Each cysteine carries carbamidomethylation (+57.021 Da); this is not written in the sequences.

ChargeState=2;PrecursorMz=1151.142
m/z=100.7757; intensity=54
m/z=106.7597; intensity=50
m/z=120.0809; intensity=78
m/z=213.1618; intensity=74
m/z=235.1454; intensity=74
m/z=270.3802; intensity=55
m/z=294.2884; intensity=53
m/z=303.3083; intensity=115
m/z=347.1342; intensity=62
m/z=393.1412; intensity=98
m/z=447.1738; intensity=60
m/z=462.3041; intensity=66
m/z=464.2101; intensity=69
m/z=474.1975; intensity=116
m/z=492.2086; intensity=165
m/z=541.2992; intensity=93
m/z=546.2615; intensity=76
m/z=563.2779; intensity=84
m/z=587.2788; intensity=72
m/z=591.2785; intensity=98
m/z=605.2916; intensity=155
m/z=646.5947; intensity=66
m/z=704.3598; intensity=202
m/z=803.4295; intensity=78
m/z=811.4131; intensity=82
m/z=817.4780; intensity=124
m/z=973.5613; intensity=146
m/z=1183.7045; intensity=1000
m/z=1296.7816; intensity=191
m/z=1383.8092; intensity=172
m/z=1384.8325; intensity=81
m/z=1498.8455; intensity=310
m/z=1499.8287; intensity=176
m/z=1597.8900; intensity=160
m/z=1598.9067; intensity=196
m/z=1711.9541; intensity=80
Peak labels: 817.4780: y7 | 973.5613: y9 +GV | 1183.7045: y11 +PI | 1296.7816: y12 +L | 1383.8092: y13 +S | 1498.8455: y14 +D | 492.2086: b5 | 591.2785: b6 +V | 704.3598: b7 +L | 803.4295: b8 +V | 474.1975: b5-H2O | 235.1454: a2 | 464.2101: a5 | 563.2779: a6 | 393.1412: int. YGGD
Assignment: VYGGDVLVDSLPIGVNTTQILK 90%
Mods: none; Chemical formula: C104H173N25O33; Cleavages seen: 9 of 21; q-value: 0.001; Precursor neutral mass: 2300.269 Da; Order not fixed by the main ion series: V1-D5, P12-I13, G14-V15, N16-K22

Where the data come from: Enzymatic digestion was performed using trypsin. The spectra were recorded with HCD fragmentation.